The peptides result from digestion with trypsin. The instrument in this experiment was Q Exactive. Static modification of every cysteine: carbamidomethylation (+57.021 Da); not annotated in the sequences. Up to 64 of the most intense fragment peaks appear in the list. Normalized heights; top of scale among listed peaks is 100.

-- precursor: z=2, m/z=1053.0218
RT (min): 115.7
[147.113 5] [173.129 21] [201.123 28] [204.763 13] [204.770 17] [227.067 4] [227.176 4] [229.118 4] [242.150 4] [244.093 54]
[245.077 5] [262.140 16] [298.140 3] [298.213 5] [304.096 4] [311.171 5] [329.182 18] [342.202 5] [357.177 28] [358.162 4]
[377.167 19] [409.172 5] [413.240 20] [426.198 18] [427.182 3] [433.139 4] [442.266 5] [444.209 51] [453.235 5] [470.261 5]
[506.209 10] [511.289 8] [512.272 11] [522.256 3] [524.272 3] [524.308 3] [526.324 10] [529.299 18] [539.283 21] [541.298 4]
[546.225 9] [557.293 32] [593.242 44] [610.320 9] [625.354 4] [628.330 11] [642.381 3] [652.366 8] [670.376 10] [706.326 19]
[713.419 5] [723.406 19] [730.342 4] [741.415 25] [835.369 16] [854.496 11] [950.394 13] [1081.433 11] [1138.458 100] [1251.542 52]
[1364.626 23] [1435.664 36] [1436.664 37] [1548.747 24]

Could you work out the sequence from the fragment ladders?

The 2+ precursor ion, m/z 1053.0218, has neutral mass 2104.029 Da.

y ladder from the C-terminus, baseline water + proton = 19.018:
y1 147.113: +128.095 = K
y2 262.140: +115.027 = D
y3 377.167: +115.027 = D
y4 506.209: +129.042 = E
y5 593.242: +87.033 = S
y6 706.326: +113.084 = L/I
y7 835.369: +129.043 = E
y8 950.394: +115.025 = D
y9 1081.433: +131.039 = M
y10 1138.458: +57.025 = G
y11 1251.542: +113.084 = L/I
y12 1364.626: +113.084 = L/I
y13 1435.664: +71.038 = A
y14 1548.747: +113.083 = L/I
Difference between MH+ and the last y ion: 556.29 = a stretch of undetermined residues

Here is the b series, read from the N-terminus and starting from a proton (1.007):
b2 201.123: +200.116 = maybe L/I + S, or T + V; order not shown
b3 329.182: +128.059 = Q
b4 444.209: +115.027 = D
b5 557.293: +113.084 = L/I
b6 670.376: +113.083 = L/I
b7 741.415: +71.039 = A
b8 854.496: +113.081 = L/I

Reading, N- to C-terminus: {200.116}QDLLALLGMDELSEDDK (unresolved stretches are given as masses). L stands for leucine or isoleucine, which have the same mass.

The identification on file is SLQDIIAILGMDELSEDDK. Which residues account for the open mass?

200.116: SL, 200.116 by calculation
Calculated mass 2104.025 Da; observed 2104.029 Da.

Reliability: 99%
Identified fragments:
147.113,y1
262.140,y2
377.167,y3
506.209,y4
593.242,y5
706.326,y6
835.369,y7
950.394,y8
1081.433,y9
1138.458,y10
1251.542,y11
1364.626,y12
1435.664,y13
1548.747,y14
201.123,b2
329.182,b3
444.209,b4
557.293,b5
670.376,b6
741.415,b7
854.496,b8
311.171,b3-H2O
426.198,b4-H2O
427.182,b4-NH3
539.283,b5-H2O
652.366,b6-H2O
723.406,b7-H2O
173.129,a2
529.299,a5
642.381,a6
713.419,a7
227.067,internal DE-H2O
227.176,internal II
229.118,internal DI
242.150,internal LQ
244.093,internal QD
245.077,internal DE
298.213,internal IIA
304.096,internal GMD
342.202,internal DII
357.177,internal LQD
358.162,internal DEL
413.240,internal DIIA
433.139,internal GMDE
470.261,internal LQDI
1436.664,y13 M+1